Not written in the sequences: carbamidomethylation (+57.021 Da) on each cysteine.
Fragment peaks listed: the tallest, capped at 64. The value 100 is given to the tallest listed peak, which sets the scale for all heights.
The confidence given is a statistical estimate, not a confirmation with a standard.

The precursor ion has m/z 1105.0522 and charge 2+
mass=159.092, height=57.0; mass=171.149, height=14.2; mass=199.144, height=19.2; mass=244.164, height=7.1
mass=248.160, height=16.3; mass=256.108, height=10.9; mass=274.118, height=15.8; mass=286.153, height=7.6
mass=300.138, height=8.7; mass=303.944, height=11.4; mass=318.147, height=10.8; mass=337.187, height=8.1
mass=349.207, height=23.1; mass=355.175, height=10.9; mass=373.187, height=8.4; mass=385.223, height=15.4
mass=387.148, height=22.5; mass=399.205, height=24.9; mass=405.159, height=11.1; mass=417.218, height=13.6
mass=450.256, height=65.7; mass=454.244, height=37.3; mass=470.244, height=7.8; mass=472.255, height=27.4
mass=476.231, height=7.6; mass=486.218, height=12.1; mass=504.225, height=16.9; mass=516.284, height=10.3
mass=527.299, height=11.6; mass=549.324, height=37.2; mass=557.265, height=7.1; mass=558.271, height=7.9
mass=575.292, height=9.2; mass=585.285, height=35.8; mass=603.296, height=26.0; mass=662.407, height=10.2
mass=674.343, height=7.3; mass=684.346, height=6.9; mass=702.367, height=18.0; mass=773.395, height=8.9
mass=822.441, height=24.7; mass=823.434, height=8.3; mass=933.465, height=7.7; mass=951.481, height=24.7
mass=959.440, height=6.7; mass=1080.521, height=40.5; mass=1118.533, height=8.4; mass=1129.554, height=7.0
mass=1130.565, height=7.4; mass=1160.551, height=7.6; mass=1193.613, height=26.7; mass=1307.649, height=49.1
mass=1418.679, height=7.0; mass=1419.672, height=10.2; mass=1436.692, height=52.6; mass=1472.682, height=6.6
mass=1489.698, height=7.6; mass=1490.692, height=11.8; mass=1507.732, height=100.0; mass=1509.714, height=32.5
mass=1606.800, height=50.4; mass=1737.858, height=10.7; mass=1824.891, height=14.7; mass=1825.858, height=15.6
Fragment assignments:
  248.160 y2
  349.207 y3
  450.256 y4
  549.324 y5
  662.407 y6
  822.441 y7
  951.481 y8
  1080.521 y9
  1193.613 y10
  1307.649 y11
  1436.692 y12
  1507.732 y13
  1606.800 y14
  199.144 b2
  385.223 b3
  472.255 b4
  603.296 b5
  702.367 b6
  773.395 b7
  933.465 y8-H2O
  1418.679 y12-H2O
  1419.672 y12-NH3
  1490.692 y13-NH3
  454.244 b4-H2O
  585.285 b5-H2O
  684.346 b6-H2O
  171.149 a2
  256.108 internal WS-H2O
  274.118 internal WS
  286.153 internal VW
  300.138 internal SMV-H2O
  318.147 internal SMV
  355.175 internal VWS-H2O
  373.187 internal VWS
  387.148 internal WSM-H2O
  405.159 internal WSM
  486.218 internal ENLE
  504.225 internal VWSM
  159.092 imm(W)
Peptide call: VVWSMVAENLEECIVTTTK, 99%
Mods: only the fixed ones
Precursor error: +4.2 ppm
Explained intensity: 78%
Backbone bonds with an ion: 16 of 18
Source protein: Titin (Ttn, A2ASS6)
Residues: 28800-28818

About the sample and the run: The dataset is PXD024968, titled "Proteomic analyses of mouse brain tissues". Species sampled: Mus musculus. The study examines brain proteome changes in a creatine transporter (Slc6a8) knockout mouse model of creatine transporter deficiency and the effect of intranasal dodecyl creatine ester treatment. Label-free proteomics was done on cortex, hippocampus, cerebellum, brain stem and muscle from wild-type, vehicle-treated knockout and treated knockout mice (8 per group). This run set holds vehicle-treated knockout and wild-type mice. Enzyme used for proteolysis: trypsin. Data were collected with HCD fragmentation on Q Exactive HF.